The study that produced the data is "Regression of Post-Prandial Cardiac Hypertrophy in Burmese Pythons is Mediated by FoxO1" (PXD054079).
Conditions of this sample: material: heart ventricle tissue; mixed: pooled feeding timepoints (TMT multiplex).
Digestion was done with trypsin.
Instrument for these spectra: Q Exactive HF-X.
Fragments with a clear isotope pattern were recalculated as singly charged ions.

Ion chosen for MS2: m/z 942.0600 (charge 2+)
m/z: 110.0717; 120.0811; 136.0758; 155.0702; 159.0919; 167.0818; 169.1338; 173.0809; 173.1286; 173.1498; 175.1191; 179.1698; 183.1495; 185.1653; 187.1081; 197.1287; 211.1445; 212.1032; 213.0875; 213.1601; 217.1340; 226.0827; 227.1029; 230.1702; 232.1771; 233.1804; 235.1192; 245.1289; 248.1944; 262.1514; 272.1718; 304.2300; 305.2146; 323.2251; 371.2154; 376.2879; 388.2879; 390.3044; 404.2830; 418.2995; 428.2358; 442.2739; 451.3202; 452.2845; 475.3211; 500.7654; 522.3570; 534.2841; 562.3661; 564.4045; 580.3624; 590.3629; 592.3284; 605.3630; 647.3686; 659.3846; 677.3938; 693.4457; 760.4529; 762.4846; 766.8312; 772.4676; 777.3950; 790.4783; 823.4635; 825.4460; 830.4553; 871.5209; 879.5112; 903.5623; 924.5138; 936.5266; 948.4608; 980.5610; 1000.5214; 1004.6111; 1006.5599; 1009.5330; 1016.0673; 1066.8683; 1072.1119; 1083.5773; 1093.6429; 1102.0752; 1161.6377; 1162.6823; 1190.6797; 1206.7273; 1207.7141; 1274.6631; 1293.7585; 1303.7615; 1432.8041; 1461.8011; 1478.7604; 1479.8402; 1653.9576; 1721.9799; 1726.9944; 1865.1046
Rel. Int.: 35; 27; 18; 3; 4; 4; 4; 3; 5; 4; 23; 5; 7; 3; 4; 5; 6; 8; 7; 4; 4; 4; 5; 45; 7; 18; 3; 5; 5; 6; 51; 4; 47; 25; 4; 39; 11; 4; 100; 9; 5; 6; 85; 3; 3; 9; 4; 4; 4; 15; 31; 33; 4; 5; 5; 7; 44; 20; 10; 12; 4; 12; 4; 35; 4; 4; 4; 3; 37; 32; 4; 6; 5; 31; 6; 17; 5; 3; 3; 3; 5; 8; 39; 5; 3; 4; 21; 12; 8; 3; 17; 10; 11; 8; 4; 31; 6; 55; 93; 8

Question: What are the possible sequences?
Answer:
1. [TMTpro]-VWSILTGELEK[TMTpro] - 0.99

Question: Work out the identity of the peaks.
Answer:
- W immonium, 159.0919
- intact tag, 305.2146
- a1, 376.2879
- b1, 404.2830
- y1, 451.3202
- a2, 562.3661
- y2, 580.3624
- b2, 590.3629
- b3-H2O, 659.3846
- b3, 677.3938
- y3, 693.4457
- a4, 762.4846
- b4-H2O, 772.4676
- b4, 790.4783
- y5, 879.5112
- b5, 903.5623
- y6, 980.5610
- b6, 1004.6111
- y7, 1093.6429
- a8, 1162.6823
- b8, 1190.6797
- y8, 1206.7273
- y9, 1293.7585
- b9, 1303.7615
- b10, 1432.8041
- y10, 1479.8402

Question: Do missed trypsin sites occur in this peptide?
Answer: None were missed.

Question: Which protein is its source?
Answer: Apoptotic protease-activating factor 1 (APAF1, A0A9F2N516), residues 1068 to 1078.